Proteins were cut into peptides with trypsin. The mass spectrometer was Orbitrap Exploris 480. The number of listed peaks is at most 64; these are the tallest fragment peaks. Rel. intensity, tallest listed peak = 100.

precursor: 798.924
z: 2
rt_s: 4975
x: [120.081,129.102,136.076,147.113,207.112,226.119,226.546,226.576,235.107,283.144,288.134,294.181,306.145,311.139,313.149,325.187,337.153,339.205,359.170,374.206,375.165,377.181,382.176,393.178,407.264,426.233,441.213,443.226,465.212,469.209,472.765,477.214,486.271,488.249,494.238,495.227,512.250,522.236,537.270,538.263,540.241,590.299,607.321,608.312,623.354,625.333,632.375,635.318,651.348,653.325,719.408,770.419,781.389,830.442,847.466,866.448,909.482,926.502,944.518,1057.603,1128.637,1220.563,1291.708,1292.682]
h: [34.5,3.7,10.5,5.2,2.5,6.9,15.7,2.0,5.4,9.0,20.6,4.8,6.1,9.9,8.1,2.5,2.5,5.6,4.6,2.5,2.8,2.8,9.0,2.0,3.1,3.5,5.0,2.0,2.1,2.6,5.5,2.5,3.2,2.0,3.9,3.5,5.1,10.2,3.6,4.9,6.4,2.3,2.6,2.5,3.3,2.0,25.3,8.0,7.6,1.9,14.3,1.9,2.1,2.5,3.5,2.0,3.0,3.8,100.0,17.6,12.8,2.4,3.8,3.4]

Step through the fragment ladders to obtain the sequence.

In neutral form, the 2+ precursor at m/z 798.924 has a mass of 1595.833 Da.

The y-ion series, read from the C-terminus, with a start of 19.018 (water plus a proton):
y1 147.113: +128.095 = K
y2 294.181: +147.068 = F
y3 407.264: +113.083 = L/I
y5 632.375: +225.111 = a gap that fits P + Q (order open)
y6 719.408: +87.033 = S
y7 847.466: +128.058 = Q
y8 944.518: +97.052 = P
y9 1057.603: +113.085 = L/I
y10 1128.637: +71.034 = A
y11 1291.708: +163.071 = Y
From the final y ion to the full peptide (MH+): 305.13 = an unread stretch

b-ion series, N-terminus onward, starting at 1.007 (a proton):
b 306.145: +305.138 = an unread stretch
b 469.209: +163.064 = Y
b 540.241: +71.032 = A
b 653.325: +113.084 = L/I

These steps get as far as [gap 305.138]YALPQS[gap 225.111]LFK, leaving the gaps open. Mass does not tell L from I, so L stands for either.

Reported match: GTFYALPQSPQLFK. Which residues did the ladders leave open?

305.138 Da is GTF, whose residues add up to 305.138.
225.111 Da is PQ, whose residues add up to 225.111.
Calculated mass 1595.835 Da; observed 1595.833 Da.

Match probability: 99%
Peak identities: 120.081 is immonium F, 129.102 is y_1-H2O, 136.076 is immonium Y, 147.113 is y_1, 207.112 is int. YA-CO, 226.119 is int. PQ, 235.107 is int. YA, 283.144 is int. FY-CO, 288.134 is b_3-H2O, 294.181 is y_2, 306.145 is b_3, 311.139 is int. FY, 313.149 is int. PQS, 339.205 is int. LPQ, 382.176 is int. FYA, 407.264 is y_3, 426.233 is int. LPQS, 441.213 is a_4, 469.209 is b_4, 472.765 is y_8++, 486.271 is int. PQLF, 512.250 is a_5, 522.236 is b_5-H2O, 538.263 is int. PQSPQ, 540.241 is b_5, 625.333 is a_6, 632.375 is y_5, 635.318 is b_6-H2O, 651.348 is int. PQSPQL, 653.325 is b_6, 719.408 is y_6, 770.419 is y_13++, 830.442 is y_7-NH3, 847.466 is y_7, 926.502 is y_8-H2O, 944.518 is y_8, 1057.603 is y_9, 1128.637 is y_10, 1291.708 is y_11